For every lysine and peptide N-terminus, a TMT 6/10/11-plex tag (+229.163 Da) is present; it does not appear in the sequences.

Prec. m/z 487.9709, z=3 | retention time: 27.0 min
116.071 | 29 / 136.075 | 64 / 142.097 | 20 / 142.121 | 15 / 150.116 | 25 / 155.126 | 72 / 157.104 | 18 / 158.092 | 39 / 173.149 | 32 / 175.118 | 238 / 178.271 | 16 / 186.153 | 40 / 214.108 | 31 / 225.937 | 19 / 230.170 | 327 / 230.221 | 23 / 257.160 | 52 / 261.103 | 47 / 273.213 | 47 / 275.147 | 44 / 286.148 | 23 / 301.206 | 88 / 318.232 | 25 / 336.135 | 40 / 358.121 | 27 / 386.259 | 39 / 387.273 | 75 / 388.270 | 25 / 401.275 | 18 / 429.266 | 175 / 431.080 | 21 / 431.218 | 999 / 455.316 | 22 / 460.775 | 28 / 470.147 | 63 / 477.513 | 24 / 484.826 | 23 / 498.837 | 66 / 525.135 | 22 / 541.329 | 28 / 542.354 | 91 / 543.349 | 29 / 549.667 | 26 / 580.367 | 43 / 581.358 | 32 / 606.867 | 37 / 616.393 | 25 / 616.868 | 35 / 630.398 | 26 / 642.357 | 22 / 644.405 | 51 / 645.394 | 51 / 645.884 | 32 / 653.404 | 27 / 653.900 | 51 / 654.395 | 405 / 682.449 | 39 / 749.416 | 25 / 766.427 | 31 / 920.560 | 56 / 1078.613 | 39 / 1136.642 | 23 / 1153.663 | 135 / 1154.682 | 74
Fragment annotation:
ion	m/z
y1	175.118
y5	920.560
y5(2+)	460.775
y7(2+)	581.358
b1	301.206
b2	429.266
b3	542.354
b5(2+)	498.837
b6(2+)	580.367
b7(2+)	644.405
y1-NH3	158.092
y2-NH3	286.148
a1	273.213
a2	401.275
imm Y	136.075
tag ion	230.170
Best candidate: AQLPKYQR
ID confidence: very likely
Alternative assignments: none
PTMs: only the fixed ones
Chemical formula: C61[13C]8H114N16[15N]2O16
Precursor mass error: +2.7 ppm
Matched intensity: 31%
Backbone bonds with an ion: 6 of 7
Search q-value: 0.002

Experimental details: Organisms in this study: Homo sapiens and Rattus norvegicus. The enzyme used for digestion was Arg-C. Spectra from Orbitrap Fusion Lumos, fragmentation method HCD.